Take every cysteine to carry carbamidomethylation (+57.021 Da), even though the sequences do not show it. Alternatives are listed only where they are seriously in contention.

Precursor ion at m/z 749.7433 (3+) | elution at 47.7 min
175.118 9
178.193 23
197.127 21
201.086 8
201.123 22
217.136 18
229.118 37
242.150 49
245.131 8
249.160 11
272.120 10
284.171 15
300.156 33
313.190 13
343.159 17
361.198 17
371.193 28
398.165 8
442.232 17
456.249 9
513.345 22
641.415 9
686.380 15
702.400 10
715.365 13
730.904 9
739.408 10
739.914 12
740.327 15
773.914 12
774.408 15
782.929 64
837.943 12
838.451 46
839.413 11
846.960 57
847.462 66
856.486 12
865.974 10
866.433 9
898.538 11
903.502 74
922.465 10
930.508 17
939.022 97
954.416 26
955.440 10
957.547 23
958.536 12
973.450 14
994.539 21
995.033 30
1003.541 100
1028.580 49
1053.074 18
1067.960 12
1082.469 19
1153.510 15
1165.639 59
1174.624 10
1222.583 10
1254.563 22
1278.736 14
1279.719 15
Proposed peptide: AAVEALQSQALHATSQQPLRK (confidence 99%)
Elemental formula: C96H163N31O31; Calculated mass: 2246.2131 Da; Bonds covered: 13 of 20; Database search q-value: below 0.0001; From protein: Septin-8 (SEPTIN8, Q92599); Location: 403-423; Species: Homo sapiens; Observed mass: 2246.208 Da; Residues the ladder does not order: Q9-A10, T14-Q16, P18-K21
Peak labels: {"513.35": "y4", "641.42": "y5", "957.55": "y8", "1028.58": "y9", "1165.64": "y10", "1278.74": "y11", "739.41": "y13 2+", "782.93": "y14 2+", "846.96": "y15 2+", "903.50": "y16 2+", "939.02": "y17 2+", "1003.54": "y18 2+", "1053.07": "y19 2+", "242.15": "b3", "371.19": "b4", "442.23": "b5", "730.90": "y13-NH3 2+", "838.45": "y15-NH3 2+", "930.51": "y17-NH3 2+", "994.54": "y18-H2O 2+", "995.03": "y18-NH3 2+", "201.09": "internal EA", "201.12": "internal VE-CO", "229.12": "internal VE", "300.16": "internal AVE", "739.91": "y13 2+ isotope", "847.46": "y15 2+ isotope"}
Probable second peptide in the scan: MLTAQDVSYDEAR (2+, m/z 749.84): y1 175.12, b2 245.13, y8 954.42, y9 1082.47, y10 1153.51, y11 1254.56

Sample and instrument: Species sampled: Homo sapiens. Experimental condition: material: retinal pigment epithelium, organelle-enriched fraction; clinical group: no AMD (Minnesota Grading System stage 1). The peptides come from proteins digested with trypsin. Spectra were acquired on Orbitrap Fusion Lumos.